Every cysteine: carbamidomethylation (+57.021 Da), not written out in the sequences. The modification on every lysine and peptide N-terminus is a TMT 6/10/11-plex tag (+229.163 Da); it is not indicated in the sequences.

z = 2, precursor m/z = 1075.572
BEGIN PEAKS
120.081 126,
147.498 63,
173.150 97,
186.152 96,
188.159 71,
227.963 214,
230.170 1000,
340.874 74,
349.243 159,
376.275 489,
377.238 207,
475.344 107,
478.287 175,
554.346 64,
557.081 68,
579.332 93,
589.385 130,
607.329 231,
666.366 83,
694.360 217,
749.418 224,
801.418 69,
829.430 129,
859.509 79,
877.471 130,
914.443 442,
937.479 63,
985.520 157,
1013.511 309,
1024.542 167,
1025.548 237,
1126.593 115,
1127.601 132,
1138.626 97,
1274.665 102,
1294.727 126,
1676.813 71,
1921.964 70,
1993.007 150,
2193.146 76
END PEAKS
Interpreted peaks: {"376.28": "y1 +K", "475.34": "y2 +V", "589.39": "y3 +N", "749.42": "y4 +C", "877.47": "y5 +Q", "1024.54": "y6 +F", "377.24": "b1 +F", "478.29": "b2 +T", "607.33": "b3 +E", "694.36": "b4 +S", "914.44": "b6 +YG", "1013.51": "b7 +V", "1126.59": "b8 +I", "349.24": "a1", "579.33": "a3", "666.37": "a4", "985.52": "a7", "120.08": "imm(F)", "230.17": "tag ion", "1127.60": "b8 13C"}
Sequence: FTESYGVIFQCNVK [almost certain]
Mods: only the fixed ones; Elemental formula: C93[13C]8H154N20[15N]2O27S; Monoisotopic mass: 2149.1284 Da; Intensity explained: 70%; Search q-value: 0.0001; Residues the ladder does not order: Y5-G6

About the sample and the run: The sample was prepared from Drosophila melanogaster. Sample conditions: material: embryos; time: 18-24 h after egg laying; extract: anti-HA immunoprecipitation; mixed conditions: BRWD3-HA IP and Oregon-R control IP, 3 replicates each. Digest: trypsin. The fragmentation method was HCD, and the measurements were made on Orbitrap Fusion.